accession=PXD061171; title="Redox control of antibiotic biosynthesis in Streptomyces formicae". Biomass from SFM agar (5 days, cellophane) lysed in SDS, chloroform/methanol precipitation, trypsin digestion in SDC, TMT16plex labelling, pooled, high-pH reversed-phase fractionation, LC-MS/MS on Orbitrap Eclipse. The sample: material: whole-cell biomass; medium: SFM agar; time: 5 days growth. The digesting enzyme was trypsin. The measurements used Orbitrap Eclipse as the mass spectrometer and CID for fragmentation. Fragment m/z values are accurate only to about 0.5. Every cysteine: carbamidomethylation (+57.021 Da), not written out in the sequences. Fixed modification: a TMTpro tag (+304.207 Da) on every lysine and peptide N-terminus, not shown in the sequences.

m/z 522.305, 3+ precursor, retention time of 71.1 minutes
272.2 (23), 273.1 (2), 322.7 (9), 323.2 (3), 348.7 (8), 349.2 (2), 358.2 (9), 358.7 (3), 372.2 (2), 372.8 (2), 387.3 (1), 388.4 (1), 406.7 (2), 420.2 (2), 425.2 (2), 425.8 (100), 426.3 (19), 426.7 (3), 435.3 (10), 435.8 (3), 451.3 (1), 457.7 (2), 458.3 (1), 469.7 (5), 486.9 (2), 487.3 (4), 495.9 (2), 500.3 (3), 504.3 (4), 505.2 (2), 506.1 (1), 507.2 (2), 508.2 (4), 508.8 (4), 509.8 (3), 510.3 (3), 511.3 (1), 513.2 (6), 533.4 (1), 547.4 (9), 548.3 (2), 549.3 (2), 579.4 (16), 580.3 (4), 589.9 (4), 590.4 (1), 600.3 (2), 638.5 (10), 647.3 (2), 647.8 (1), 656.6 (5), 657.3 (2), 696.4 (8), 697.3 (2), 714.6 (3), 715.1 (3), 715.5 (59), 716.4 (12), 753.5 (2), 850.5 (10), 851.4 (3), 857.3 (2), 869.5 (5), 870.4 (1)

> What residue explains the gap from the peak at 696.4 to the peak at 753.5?
The match is glycine (G): gap 57.1, residue mass 57.0.

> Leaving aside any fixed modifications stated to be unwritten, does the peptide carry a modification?
Nope.

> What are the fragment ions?
272.2,y2
500.3,y4
696.4,y6
348.7,y6²⁺
753.5,y7
850.5,y8
425.8,y8²⁺
547.4,b2
322.7,b3²⁺
715.5,b4
358.2,b4²⁺
869.5,b6
435.3,b6²⁺
589.9,b9²⁺
638.5,b10-H2O²⁺
548.3,b2 iso1
697.3,y6 iso1
716.4,b4 iso1
851.4,y8 iso1
870.4,b6 iso1

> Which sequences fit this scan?
ELPAPGPVLDPR (prob. 0.99)

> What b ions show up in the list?
b2, b3, b4, b6 and b9.

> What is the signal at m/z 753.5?
The peak at m/z 753.5 is assigned to y7, which represents the last 7 residues (GPVLDPR), charge 1+.

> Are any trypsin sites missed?
None present.

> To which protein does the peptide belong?
Putative peptidase (KY5_5229c, A0A291QFF3), residues 141 to 152.